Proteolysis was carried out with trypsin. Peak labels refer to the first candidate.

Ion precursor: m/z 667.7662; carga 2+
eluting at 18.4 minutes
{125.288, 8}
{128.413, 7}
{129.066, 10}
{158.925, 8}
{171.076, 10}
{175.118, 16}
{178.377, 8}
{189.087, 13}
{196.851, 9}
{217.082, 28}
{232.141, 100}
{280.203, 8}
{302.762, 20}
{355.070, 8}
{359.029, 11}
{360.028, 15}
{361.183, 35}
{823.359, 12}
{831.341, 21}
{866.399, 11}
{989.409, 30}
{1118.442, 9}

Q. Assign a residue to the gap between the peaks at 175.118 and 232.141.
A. Here the gap is 57.023, a match for glycine (G) with its residue mass of 57.021.

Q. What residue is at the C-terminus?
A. Arginine (R)

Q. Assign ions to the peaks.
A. 175.118 y1 +R; 232.141 y2 +G; 361.183 y3 +E; 831.341 y6 +YRC[Trioxidation]; 989.409 y8 +GT; 1118.442 y9 +E; 217.082 b2 +TD; 823.359 b7; 189.087 a2

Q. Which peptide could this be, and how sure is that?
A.
- TDEGTYRC[Trioxidation]EGR 0.85
- other 0.15

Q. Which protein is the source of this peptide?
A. Neural cell adhesion molecule 1 (Ncam1, P13595, Mus musculus), residues 182 to 192 (not unique: other genes encoding it, 1).